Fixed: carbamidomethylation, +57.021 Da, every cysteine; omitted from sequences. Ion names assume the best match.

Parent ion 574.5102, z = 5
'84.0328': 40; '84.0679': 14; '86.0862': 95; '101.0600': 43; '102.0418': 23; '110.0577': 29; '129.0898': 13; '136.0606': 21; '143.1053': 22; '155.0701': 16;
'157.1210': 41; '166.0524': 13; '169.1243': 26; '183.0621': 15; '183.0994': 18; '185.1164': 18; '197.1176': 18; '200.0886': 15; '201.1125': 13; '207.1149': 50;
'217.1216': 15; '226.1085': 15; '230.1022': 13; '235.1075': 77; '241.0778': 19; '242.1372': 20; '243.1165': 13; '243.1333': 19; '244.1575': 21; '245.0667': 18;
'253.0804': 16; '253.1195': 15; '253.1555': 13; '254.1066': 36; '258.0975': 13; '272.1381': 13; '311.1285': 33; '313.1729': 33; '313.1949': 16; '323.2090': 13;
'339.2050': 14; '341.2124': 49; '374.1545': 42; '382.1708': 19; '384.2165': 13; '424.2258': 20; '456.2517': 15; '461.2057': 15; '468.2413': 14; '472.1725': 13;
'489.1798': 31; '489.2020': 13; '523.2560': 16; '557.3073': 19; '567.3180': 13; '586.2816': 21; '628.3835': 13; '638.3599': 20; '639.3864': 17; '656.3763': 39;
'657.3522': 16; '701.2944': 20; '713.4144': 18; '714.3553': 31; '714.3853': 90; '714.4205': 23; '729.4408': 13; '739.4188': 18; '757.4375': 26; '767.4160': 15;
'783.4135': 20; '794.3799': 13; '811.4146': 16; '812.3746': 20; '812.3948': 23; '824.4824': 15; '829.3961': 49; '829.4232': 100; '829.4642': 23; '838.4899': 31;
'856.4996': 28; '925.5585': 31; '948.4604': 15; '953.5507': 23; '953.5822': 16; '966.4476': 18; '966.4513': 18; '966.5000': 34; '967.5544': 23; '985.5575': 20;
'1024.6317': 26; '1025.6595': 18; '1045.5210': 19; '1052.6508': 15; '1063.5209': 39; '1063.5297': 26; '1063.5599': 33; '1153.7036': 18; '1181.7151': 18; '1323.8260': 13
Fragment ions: {"323.2090": "y3-H2O", "341.2124": "y3", "384.2165": "b4", "657.3522": "y5", "714.3853": "y6", "812.3746": "y7-NH3", "829.3961": "y7", "966.4513": "y8", "1063.5209": "y9"}
Ranking:
1) ALQAAGLEVTAIRDVTPVPHN[Deamidated]GCRPPK 0.25
Measured neutral mass: 2867.515 Da

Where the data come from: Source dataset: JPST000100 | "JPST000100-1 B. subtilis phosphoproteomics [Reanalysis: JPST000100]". Sample organism: Bacillus subtilis. Sample details: extract: phosphopeptide enrichment. Proteins were proteolysed with trypsin. Recorded on TripleTOF 5600.